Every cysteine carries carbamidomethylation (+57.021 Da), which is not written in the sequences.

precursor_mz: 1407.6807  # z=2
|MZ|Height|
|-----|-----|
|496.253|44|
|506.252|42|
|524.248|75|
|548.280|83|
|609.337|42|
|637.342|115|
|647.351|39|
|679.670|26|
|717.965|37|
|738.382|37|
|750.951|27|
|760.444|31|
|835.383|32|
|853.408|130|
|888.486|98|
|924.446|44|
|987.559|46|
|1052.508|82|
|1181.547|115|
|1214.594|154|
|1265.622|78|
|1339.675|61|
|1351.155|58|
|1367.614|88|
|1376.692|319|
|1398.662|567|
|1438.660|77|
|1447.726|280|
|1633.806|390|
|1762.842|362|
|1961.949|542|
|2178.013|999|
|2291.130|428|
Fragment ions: 496.253 = a5 | 524.248 = b5 | 548.280 = y5 | 609.337 = a6 | 637.342 = b6 | 647.351 = y6 | 738.382 = b7 | 760.444 = y7 | 835.383 = b8-H2O | 853.408 = b8 | 888.486 = y9 | 924.446 = b9 | 987.559 = y10 | 1052.508 = b10 | 1181.547 = b11 | 1214.594 = y24++ | 1367.614 = b12 | 1376.692 = y15 | 1398.662 = prec-H2O++ | 1438.660 = b13 | 1447.726 = y16 | 1633.806 = y17 | 1762.842 = y18 | 1961.949 = y20 | 2178.013 = y22 | 2291.130 = y23
Possible sequences:
1. DAVTHLTDAQEWAGGGSMVGALVGSTQR (firm)
Mods: none | Calculated mass: 2813.3403 Da | Precursor error: +2.3 ppm | Explained intensity: 94% | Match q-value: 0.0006 | Neutral mass: 2813.347 Da

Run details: The analysed material came from Arabidopsis thaliana. Experimental condition: strain: Col-0; time: 2.5 weeks growth; medium: soil, 16 hour photoperiod. The proteins underwent trypsin digestion. The mass spectrometer was Q Exactive.